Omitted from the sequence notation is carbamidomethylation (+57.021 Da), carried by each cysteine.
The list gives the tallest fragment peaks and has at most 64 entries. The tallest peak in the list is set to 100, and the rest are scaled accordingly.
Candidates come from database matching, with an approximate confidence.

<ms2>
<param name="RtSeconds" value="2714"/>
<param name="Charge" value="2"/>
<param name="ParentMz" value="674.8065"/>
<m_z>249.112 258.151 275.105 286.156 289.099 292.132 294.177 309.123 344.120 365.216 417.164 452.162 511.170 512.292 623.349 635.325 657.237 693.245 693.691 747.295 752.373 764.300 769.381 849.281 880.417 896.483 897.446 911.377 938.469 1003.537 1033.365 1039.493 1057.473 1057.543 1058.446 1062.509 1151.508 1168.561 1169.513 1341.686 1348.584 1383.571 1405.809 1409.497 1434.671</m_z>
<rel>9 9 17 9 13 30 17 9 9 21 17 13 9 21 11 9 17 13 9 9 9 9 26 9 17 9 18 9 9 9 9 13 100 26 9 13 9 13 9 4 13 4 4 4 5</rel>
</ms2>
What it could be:
#1 YQCQQEFAFK (99%)
Mods: only the fixed ones
Theoretical neutral mass: 1347.5918 Da
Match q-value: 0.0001
Residues whose order the peaks leave open: Y1-Q2, Q5-E6, F9-K10
Assigned peaks: 275.105 b2-NH3, 292.132 b2, 294.177 y2, 365.216 y3, 452.162 b3, 512.292 y4, 752.373 y6-NH3, 769.381 y6, 880.417 y7-NH3, 897.446 y7, 1057.473 y8

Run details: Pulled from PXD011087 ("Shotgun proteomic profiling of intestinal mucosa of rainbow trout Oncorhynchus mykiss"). Organism of origin: Oncorhynchus mykiss. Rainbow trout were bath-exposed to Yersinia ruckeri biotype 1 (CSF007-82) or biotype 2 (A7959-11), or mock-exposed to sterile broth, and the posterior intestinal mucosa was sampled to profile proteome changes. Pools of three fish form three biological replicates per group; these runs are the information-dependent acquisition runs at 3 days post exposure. Proteins were proteolysed with trypsin. What were the spectra measured on? TripleTOF 5600.